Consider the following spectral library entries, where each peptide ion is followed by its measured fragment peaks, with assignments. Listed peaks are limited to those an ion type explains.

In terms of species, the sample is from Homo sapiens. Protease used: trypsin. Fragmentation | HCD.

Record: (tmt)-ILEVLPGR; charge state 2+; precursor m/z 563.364
158.09:21 = y1-NH3, 175.12:43 = y1
201.12:10 = EV-CO internal, 229.12:9 = EV internal
230.17:100 = intact tag, 243.13:23 = LE internal
312.17:41 = y3-NH3, 315.26:21 = a1
329.19:28 = y3, 342.20:11 = LEV internal
343.25:21 = b1, 442.28:14 = y4
456.34:13 = b2, 541.35:16 = y5
585.38:68 = b3, 656.46:12 = a4
684.45:24 = b4, 797.53:14 = b5
Confidence in the match: very high

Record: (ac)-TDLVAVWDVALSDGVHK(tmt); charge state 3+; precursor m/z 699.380
110.07:18 = H immonium, 143.12:26 = VA-CO internal
159.09:51 = W immonium, 171.11:18 = VA internal
201.12:16 = LS internal, 230.17:100 = intact tag
241.08:56 = b2-H2O, 257.17:16 = y2^2
286.14:15 = DVA internal, 302.11:46 = WD internal
344.18:30 = a3, 372.18:83 = b3
376.28:60 = y1, 401.18:32 = VWD internal
471.24:33 = b4, 472.22:26 = AVWD internal
513.33:83 = y2, 542.28:18 = b5
669.42:40 = y4, 784.45:25 = y5
871.49:43 = y6, 984.57:29 = y7
1055.60:17 = y8
Confidence in the match: very high

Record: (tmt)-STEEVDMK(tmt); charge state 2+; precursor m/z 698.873
230.17:100 = intact tag, 289.21:11 = a1
317.20:23 = b1, 376.28:28 = y1
390.26:7 = a2, 418.25:10 = b2
507.32:81 = y2, 519.30:10 = a3
547.29:23 = b3, 622.34:23 = y3
648.34:13 = a4, 676.34:48 = b4
689.87:15 = prec-H2O^2, 721.41:17 = y4
747.41:8 = a5, 775.41:19 = b5
850.45:16 = y5, 872.42:5 = b6-H2O
890.43:83 = b6, 979.50:10 = y6
1021.47:17 = b7, 1080.55:13 = y7
Confidence in the match: very high

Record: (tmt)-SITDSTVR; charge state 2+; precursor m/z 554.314
112.09:12 = R-NH3 immonium, 158.09:26 = y1-NH3
175.12:100 = y1, 230.17:81 = intact tag
257.16:11 = y2-NH3, 317.20:13 = b1
430.29:16 = b2, 462.27:63 = y4
531.33:8 = b3, 545.31:8 = prec-H2O^2
646.36:56 = b4, 678.34:11 = y6
715.38:10 = b5-H2O, 733.39:26 = b5
791.42:8 = y7, 806.45:12 = a6
816.43:19 = b6-H2O, 834.44:27 = b6
Confidence in the match: very high

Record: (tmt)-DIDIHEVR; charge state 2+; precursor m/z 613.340
110.07:74 = H immonium, 158.09:13 = y1-NH3
175.12:54 = y1, 223.16:9 = IH-CO internal
230.17:39 = intact tag, 251.15:13 = IH internal
267.11:11 = HE internal, 274.19:58 = y2
345.20:31 = b1, 380.19:8 = IHE internal
412.23:21 = b5^2, 458.28:7 = b2
476.75:19 = b6^2, 523.26:9 = y4-NH3
540.29:8 = y4, 573.31:100 = b3
653.37:50 = y5, 686.39:59 = b4
768.40:9 = y6, 795.46:8 = a5
823.45:17 = b5, 881.48:24 = y7
952.49:15 = b6
Confidence in the match: very high

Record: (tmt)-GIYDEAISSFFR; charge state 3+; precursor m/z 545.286
120.08:60 = F immonium, 136.08:29 = Y immonium
158.09:20 = y1-NH3, 175.12:42 = y1
230.17:40 = intact tag, 245.08:10 = DE internal
287.19:12 = b1, 305.16:24 = y2-NH3
322.19:20 = y2, 372.28:21 = a2
400.28:43 = b2, 452.23:8 = y3-NH3
469.26:9 = y3, 535.35:9 = a3
556.29:25 = y4, 563.34:27 = b3
643.32:95 = y5, 678.37:100 = b4
756.40:31 = y6, 779.41:34 = a5
807.41:85 = b5, 827.44:8 = y7
850.45:12 = a6, 878.44:34 = b6
Confidence in the match: very high